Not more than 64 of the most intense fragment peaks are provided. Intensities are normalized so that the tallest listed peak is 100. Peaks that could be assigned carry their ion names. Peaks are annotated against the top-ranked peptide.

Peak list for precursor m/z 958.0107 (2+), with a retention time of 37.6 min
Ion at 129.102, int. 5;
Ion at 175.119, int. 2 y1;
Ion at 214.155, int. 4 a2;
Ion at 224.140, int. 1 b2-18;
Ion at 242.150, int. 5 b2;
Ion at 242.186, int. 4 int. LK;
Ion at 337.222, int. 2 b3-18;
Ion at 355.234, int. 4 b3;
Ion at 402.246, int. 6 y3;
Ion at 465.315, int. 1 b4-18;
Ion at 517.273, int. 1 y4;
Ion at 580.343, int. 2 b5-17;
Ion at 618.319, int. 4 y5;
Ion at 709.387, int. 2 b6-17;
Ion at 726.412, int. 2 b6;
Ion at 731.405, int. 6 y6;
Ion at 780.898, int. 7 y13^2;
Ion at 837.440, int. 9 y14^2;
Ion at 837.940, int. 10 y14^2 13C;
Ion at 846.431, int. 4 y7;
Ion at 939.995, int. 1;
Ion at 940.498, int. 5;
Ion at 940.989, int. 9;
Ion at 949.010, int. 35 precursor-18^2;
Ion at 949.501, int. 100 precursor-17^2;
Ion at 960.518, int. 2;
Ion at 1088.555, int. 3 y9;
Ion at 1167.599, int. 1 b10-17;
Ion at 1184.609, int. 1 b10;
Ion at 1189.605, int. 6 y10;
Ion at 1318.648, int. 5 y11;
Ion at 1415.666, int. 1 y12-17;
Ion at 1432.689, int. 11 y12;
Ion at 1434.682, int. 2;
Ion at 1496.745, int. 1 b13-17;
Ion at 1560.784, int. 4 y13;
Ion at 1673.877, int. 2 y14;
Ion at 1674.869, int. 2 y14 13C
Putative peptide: QILKNETELDITDNLR
Estimated probability: 99%
Modified residues: none | Elemental formula: C81H139N23O30 | Theoretical neutral mass: 1914.0058 Da | Cleavages seen: 12 of 15 | Precursor neutral mass: 1914.007 Da

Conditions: The sample: run type: standard. The fragmentation method was HCD. These are synthetic peptides, not a digest.